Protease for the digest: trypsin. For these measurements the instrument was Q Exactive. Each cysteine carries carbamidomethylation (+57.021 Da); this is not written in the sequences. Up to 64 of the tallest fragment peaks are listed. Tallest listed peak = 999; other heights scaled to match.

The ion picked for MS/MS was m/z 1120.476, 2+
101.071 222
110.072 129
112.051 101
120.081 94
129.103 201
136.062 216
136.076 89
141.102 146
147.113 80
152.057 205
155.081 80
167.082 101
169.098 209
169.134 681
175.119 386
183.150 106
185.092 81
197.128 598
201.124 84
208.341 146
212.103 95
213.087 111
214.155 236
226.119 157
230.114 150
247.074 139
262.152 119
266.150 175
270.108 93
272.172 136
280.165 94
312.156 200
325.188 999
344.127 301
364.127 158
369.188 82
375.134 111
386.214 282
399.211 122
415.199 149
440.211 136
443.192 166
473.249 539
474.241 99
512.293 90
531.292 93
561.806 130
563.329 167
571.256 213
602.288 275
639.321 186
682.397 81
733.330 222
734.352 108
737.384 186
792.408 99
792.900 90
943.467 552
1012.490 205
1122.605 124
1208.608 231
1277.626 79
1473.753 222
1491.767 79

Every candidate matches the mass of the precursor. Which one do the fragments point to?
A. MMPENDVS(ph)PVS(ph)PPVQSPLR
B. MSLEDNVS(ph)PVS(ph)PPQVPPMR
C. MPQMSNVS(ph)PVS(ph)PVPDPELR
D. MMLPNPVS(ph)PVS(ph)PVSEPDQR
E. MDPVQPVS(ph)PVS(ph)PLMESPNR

E.

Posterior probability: 0.99
Labelled peaks: imm Q (101.071), y1 (175.119), b2 (247.074), int(DPV) (312.156), int(PVQ) (325.188), b3 (344.127), int(PVS(ph)) (364.127), y3-NH3 (369.188), y3 (386.214), a4 (415.199), int(DPVQ) (440.211), b4 (443.192), y4 (473.249), b5 (571.256), y5 (602.288), y6 (733.330), y8 (943.467), y9-H3PO4 (1012.490), y11-H3PO4 (1208.608)